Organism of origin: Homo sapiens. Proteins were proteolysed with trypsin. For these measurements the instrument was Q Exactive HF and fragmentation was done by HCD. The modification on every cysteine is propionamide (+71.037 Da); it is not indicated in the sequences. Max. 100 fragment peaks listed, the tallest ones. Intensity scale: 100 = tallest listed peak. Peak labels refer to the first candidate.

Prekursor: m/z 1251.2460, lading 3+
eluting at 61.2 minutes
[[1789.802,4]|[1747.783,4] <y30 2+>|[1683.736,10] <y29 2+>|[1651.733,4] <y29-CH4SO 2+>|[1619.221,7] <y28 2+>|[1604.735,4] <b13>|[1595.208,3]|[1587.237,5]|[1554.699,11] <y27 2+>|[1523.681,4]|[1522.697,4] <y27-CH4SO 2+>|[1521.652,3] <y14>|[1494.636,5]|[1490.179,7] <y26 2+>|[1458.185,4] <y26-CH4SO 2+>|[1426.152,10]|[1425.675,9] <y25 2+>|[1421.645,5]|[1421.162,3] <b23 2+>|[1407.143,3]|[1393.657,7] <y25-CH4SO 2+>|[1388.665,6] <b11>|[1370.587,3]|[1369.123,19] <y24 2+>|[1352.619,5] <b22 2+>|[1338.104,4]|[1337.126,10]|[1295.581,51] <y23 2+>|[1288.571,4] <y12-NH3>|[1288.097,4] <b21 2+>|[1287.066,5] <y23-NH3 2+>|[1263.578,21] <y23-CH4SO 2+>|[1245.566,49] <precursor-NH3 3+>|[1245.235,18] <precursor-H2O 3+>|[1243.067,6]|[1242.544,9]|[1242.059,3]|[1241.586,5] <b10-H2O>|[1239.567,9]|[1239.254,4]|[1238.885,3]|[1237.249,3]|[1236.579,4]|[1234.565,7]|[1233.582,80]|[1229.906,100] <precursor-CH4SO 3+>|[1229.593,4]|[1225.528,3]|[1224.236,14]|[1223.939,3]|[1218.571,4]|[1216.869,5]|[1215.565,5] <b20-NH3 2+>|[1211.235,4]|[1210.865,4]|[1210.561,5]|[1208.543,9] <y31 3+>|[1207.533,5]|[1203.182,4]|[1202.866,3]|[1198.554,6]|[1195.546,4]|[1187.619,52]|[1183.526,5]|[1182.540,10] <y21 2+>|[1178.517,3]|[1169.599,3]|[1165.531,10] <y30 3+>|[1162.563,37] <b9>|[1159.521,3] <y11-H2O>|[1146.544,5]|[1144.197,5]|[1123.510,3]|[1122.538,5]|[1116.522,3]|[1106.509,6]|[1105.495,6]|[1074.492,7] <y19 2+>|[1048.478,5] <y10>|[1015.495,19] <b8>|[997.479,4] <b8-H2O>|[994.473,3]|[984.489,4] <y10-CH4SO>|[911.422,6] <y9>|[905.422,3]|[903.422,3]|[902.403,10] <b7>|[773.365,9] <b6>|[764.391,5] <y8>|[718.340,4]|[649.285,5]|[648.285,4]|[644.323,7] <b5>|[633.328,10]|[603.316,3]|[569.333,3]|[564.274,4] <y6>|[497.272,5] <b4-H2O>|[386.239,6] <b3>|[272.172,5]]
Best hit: KEKEEEELFPESERPEMLSEQEHM[Oxidation]SISGSSAR, 0.99
Mods: oxidation on M24 | Elemental formula: C155H247N43O61S2 | Precursor mass error: +4.6 ppm | Cleavages seen: 17 of 31 | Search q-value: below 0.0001 | Protein's organism: Homo sapiens | Precursor neutral mass: 3750.716 Da | Order not shown by the fragments: P10-E11, S12-E13, R14-L18, S19-Q21, S25-I26, S27-R32